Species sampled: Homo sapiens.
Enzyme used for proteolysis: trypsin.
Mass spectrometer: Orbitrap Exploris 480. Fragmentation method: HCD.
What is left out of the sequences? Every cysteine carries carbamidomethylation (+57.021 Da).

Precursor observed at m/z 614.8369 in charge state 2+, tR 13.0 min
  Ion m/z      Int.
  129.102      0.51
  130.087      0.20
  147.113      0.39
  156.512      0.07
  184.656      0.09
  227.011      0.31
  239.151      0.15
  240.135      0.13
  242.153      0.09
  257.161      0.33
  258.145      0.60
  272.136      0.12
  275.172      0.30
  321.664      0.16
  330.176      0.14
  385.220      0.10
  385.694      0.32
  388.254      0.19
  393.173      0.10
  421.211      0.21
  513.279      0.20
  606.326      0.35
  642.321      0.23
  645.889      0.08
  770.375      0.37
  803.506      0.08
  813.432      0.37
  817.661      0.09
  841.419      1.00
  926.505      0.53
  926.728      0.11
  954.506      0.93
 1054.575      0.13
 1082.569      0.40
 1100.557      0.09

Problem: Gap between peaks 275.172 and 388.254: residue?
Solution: With a residue mass of 113.084, leucine or isoleucine (L/I) matches the gap of 113.082.

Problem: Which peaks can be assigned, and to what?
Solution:
129.102 → y1-18
130.087 → y1-17
147.113 → y1
242.153 → int(IQ)
257.161 → y2-18
258.145 → y2-17
272.136 → b2
275.172 → y2
321.664 → b5^2
385.220 → b3
385.694 → b6^2
388.254 → y3
421.211 → b7^2
513.279 → b4
606.326 → p-17^2
642.321 → b5
770.375 → b6
841.419 → b7
926.505 → a8
954.506 → b8
1082.569 → b9

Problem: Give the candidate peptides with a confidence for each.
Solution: RDIQEQALQK [0.99]

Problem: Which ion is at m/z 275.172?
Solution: The annotation at m/z 275.172 is y2, which stands for the last 2 residues (QK), charge 1+.

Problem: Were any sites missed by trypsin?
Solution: Yes: after R1 (1 in all).

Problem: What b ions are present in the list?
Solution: b2, b3, b4, b5, b6, b7, b8 and b9.

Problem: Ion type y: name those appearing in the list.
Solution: y1, y2 and y3.